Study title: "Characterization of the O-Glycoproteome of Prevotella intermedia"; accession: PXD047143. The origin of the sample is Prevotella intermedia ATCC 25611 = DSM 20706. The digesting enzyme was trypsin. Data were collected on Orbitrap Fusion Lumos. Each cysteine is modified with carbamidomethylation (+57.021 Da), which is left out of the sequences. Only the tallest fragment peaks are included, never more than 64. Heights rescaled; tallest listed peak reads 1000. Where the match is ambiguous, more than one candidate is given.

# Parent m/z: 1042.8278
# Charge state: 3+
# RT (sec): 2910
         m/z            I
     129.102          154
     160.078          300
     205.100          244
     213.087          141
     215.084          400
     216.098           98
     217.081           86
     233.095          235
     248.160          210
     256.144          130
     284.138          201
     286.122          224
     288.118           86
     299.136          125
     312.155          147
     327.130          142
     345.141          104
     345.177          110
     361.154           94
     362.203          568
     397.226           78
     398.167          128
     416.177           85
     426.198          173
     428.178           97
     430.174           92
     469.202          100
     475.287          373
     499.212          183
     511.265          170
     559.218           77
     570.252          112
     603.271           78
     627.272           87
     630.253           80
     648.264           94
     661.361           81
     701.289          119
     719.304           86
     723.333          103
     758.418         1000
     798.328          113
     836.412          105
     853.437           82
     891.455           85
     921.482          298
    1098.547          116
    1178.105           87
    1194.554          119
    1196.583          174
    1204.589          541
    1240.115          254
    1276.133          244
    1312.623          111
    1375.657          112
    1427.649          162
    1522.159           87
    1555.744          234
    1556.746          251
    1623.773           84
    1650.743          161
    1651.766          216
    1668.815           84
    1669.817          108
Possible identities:
* MTAGSEAAPDVNNSLIKDDFEYPWINTK (prob. 0.99)
Modified residues: none | Chemical formula: C138H208N34O47S | Monoisotopic mass: 3125.4652 Da | Error: -1.2 ppm | Explained intensity: 72% | Backbone bonds with an ion: 16 of 27 | Precursor neutral mass: 3125.462 Da | Stretches of unproven order: M1-T2, A3-G4, S5-A7, P9-D10, V11-S14, D19-E21, T27-K28
Annotated peaks:
129.102 y1-H2O
205.100 a2
213.087 int(PD)
215.084 b2-H2O
216.098 int(NT)
217.081 int(SE)
233.095 b2
248.160 y2
256.144 int(PW-CO)
284.138 int(PW)
286.122 b3-H2O
288.118 int(SEA)
312.155 int(PDV)
345.141 int(AGSE)
345.177 y3-NH3
361.154 b4
362.203 y3
397.226 int(PWI)
426.198 int(PDVN)
430.174 b5-H2O
475.287 y4
511.265 int(PWIN)
559.218 b6-H2O
627.272 int(PDVNNS)
630.253 b7-H2O
648.264 b7
661.361 y5
701.289 b8-H2O
719.304 b8
758.418 y6
891.455 y14++
921.482 y7
1098.547 y18++
1204.589 y20++
1240.115 y21++
1312.623 y10
1427.649 y11
1555.744 y12
1556.746 y12 isotope
1668.815 y13
1669.817 y13 isotope